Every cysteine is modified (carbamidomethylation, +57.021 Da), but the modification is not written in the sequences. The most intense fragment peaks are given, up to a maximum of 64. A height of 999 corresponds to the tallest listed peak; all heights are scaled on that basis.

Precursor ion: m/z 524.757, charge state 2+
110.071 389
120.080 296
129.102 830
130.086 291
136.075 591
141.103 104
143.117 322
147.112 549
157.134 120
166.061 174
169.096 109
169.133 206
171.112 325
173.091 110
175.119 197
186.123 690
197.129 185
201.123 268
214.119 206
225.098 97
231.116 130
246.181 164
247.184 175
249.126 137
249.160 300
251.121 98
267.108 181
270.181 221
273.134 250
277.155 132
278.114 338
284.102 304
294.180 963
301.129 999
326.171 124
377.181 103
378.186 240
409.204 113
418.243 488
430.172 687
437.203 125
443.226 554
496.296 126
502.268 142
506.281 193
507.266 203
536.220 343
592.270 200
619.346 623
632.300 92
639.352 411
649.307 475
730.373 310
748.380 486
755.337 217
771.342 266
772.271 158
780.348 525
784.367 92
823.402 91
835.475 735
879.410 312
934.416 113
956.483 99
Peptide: YHEPIDFK [more likely than not] or YHEPLDFK [less likely]
The sequence fits with Ile and with Leu.
Assignments under the best match:
ion	m/z
H immonium	110.071
F immonium	120.080
y1-H2O	129.102
y1-NH3	130.086
Y immonium	136.075
y1	147.112
a2	273.134
y2-NH3	277.155
y2	294.180
b2	301.129
internal PID	326.171
y3	409.204
b3	430.172
y7++	443.226
y5	619.346
y6-H2O	730.373
y6	748.380
b6	755.337

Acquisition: In terms of species, the sample is from Cricetulus griseus. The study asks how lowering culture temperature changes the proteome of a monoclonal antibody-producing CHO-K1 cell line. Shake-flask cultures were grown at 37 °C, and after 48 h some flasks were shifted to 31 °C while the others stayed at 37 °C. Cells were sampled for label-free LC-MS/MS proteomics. The sample: strain: CHO-K1 (monoclonal antibody producing); material: cells; medium: SFM-II; treatment: temperature shift to 31 °C. Peptides were generated by digestion with trypsin. Fragmentation was carried out by HCD, with Orbitrap Eclipse as the instrument.